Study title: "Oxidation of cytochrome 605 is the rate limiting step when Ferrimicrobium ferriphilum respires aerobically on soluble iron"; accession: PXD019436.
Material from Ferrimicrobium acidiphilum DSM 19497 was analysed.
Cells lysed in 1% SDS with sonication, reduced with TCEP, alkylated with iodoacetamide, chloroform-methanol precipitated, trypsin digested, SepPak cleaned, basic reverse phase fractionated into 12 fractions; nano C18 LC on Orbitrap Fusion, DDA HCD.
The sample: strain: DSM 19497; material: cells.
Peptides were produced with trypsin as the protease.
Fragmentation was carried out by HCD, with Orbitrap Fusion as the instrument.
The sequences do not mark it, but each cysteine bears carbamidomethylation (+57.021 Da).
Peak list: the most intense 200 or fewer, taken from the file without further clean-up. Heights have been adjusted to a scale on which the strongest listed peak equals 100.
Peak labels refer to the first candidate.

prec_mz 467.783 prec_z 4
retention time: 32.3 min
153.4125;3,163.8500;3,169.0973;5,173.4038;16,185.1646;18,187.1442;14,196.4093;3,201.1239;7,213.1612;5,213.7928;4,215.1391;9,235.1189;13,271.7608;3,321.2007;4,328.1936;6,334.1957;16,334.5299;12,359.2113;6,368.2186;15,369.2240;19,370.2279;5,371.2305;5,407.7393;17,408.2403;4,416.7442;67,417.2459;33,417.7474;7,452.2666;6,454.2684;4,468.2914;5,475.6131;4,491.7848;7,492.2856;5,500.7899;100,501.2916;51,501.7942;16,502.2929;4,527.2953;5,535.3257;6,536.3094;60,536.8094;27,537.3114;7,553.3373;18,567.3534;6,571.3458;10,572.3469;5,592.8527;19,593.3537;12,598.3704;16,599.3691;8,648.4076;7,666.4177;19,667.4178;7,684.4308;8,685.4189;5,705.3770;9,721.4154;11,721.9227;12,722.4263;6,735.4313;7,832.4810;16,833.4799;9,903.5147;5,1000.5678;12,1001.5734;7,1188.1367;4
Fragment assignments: 369.2240 y3 | 598.3704 y5 | 735.4313 y6 | 368.2186 y6^2+ | 832.4810 y7 | 416.7442 y7^2+ | 903.5147 y8 | 452.2666 y8^2+ | 1000.5678 y9 | 500.7899 y9^2+ | 334.1957 y9^3+ | 536.3094 y10^2+ | 592.8527 y11^2+ | 721.4154 y14^2+ | 213.1612 b2 | 571.3458 b6 | 684.4308 b7 | 359.2113 y6-H2O^2+ | 407.7393 y7-H2O^2+ | 491.7848 y9-H2O^2+ | 527.2953 y10-H2O^2+ | 553.3373 b6-H2O | 666.4177 b7-H2O | 185.1646 a2 | 169.0973 AP internal | 187.1442 IT-CO internal | 201.1239 SL internal | 215.1391 IT internal | 235.1189 PH internal | 371.2305 LGSL internal | 334.5299 y9^3+ M+1 | 370.2279 y3 M+1 | 408.2403 y7-H2O^2+ M+1 | 417.2459 y7^2+ M+1 | 417.7474 y7^2+ M+2 | 492.2856 y9-H2O^2+ M+1 | 501.2916 y9^2+ M+1 | 501.7942 y9^2+ M+2 | 502.2929 y9^2+ M+3 | 536.8094 y10^2+ M+1 | 537.3114 y10^2+ M+2 | 572.3469 b6 M+1 | 593.3537 y11^2+ M+1 | 599.3691 y5 M+1 | 667.4178 b7-H2O M+1 | 721.9227 y14^2+ M+1 | 722.4263 y14^2+ M+2 | 833.4799 y7 M+1 | 1001.5734 y9 M+1
Hits:
1. VITLGSLLAPAPHTKPPR, probability 99%
Chemical formula: C86H146N24O22 | Cleavages seen: 11 of 17 | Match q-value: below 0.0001 | Observed mass: 1867.103 Da | Order taken from the database: V1-I2, T3-L4, G5-S6, T14-K15, P16-R18